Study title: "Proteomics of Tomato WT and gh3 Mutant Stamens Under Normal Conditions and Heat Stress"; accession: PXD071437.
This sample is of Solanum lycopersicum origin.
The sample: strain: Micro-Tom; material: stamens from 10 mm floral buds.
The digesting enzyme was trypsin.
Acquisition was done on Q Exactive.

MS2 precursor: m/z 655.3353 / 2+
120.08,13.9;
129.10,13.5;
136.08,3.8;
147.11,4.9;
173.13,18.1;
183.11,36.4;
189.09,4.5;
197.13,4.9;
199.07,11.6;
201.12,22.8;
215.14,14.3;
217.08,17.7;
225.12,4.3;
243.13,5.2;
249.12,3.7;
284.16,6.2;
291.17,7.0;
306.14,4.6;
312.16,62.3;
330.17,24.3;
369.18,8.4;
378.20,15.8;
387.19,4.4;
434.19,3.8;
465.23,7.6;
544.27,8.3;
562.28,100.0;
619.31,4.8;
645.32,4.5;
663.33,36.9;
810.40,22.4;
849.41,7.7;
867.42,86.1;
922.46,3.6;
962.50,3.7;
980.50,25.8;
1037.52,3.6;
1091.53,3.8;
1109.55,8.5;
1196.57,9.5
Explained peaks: 147.11 y1 +K; 291.17 y3 +GS; 378.20 y4 +S; 465.23 y5 +S; 562.28 y6 +P; 663.33 y7 +T; 810.40 y8 +F; 867.42 y9 +G; 980.50 y10 +L; 1109.55 y11 +E; 1196.57 y12 +S; 201.12 b2 +LS; 330.17 b3 +E; 129.10 y1-18; 544.27 y6-18; 645.32 y7-18; 849.41 y9-18; 962.50 y10-18; 1091.53 y11-18; 183.11 b2-18; 312.16 b3-18; 173.13 a2; 189.09 int. SE-28; 199.07 int. SE-18; 215.14 int. EL-28; 217.08 int. SE; 225.12 int. EL-18; 243.13 int. EL; 249.12 int. FT; 306.14 int. GFT; 387.19 int. SELG; 120.08 imm(F)
Possible identities:
1) LSELGFTPSSGSK - 0.99
Modifications: none | Formula: C57H92N14O21 | Theoretical neutral mass: 1308.6561 Da | Bonds covered: 11 of 12 | Protein: Plant heme peroxidase family profile domain-containing protein (LOC101264261, A0A3Q7EU63) | Taxon: Solanum lycopersicum | Measured neutral mass: 1308.656 Da